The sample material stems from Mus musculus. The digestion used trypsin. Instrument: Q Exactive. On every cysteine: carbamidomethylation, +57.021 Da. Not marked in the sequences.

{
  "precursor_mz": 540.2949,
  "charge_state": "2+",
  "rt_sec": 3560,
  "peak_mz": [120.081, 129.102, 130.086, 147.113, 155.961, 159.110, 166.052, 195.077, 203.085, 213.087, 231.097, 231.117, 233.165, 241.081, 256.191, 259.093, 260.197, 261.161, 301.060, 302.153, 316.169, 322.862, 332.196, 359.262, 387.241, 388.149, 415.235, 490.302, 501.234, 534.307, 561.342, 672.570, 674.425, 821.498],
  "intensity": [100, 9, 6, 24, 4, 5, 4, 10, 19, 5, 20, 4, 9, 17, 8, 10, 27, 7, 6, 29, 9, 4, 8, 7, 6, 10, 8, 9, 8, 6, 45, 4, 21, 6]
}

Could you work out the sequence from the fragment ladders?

The precursor is at m/z 540.2949, its charge is 2+, and its neutral mass is 1078.575 Da.

y ions: C-terminus first, starting mass water plus a proton (19.018):
y1 147.113: +128.095 = K
y2 260.197: +113.084 = L/I
y3 359.262: +99.065 = V
y4 490.302: +131.040 = M
y5 561.342: +71.040 = A
y6 674.425: +113.083 = L/I
y7 821.498: +147.073 = F
From the end of the y ladder to the whole peptide (MH+): 258.08 = tentatively E + E

These steps get as far as <gap 258.08>FLAMVLK, leaving the gaps open. L is written for L/I.

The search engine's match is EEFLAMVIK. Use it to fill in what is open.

EE weighs 258.085, for the gap of 258.08.
The whole peptide comes to 1078.573 Da, against 1078.575 measured.

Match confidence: 0.99
Fragment matches:
immonium F	120.081
y1-H2O	129.102
y1-NH3	130.086
y1	147.113
internal AM	203.085
a2	231.097
internal MV	231.117
internal FL-CO	233.165
b2-H2O	241.081
b2	259.093
y2	260.197
internal FL	261.161
internal AMV	302.153
internal LAM	316.169
internal FLA	332.196
y3	359.262
b3-H2O	388.149
internal LAMV	415.235
y4	490.302
b4-H2O	501.234
y5	561.342
y6	674.425
y7	821.498